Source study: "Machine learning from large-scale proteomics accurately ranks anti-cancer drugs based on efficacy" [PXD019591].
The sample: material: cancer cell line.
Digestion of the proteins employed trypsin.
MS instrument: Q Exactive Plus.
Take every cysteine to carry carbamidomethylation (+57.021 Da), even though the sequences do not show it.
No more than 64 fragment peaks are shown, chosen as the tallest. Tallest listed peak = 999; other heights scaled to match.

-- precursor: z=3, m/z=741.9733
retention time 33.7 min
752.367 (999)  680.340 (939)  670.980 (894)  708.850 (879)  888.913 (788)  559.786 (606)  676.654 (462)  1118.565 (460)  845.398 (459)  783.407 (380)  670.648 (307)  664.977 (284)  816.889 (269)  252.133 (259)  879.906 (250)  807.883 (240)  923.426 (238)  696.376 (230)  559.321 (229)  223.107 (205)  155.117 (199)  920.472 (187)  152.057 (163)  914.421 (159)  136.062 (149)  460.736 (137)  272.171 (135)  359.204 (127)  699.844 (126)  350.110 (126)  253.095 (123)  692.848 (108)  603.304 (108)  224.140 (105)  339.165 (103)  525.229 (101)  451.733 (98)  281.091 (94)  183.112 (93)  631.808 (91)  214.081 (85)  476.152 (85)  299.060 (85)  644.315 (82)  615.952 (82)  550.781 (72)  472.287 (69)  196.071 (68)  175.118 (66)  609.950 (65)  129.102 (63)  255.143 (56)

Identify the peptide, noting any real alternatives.
S[+79.9663]LS[+79.9663]SGESGPGSPTHSHSLSPR
Match probability: 85%
Lower-ranked matches: S[+79.9663]LSS[+79.9663]GESGPGSPTHSHSLSPR (confidence 15%)
The doubt is over which residue is modified.

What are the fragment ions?
  175.118 y1
  183.112 b2-H3PO4
  253.095 a2
  255.143 y2-NH3
  272.171 y2
  281.091 b2
  339.165 internal PGSP
  350.110 b3-H3PO4
  359.204 y3
  451.733 y8-H2O++
  460.736 y8++
  472.287 y4
  550.781 y10-H2O++
  559.321 y5
  559.786 y10++
  603.304 y11++
  631.808 y12++
  680.340 y13++
  696.376 y6
  699.844 y14-H2O++
  708.850 y14++
  752.367 y15++
  783.407 y7
  807.883 y16-H2O++
  816.889 y16++
  845.398 y17++
  879.906 y18-H2O++
  888.913 y18++
  920.472 y8
  923.426 y19-H3PO4++
  1118.565 y10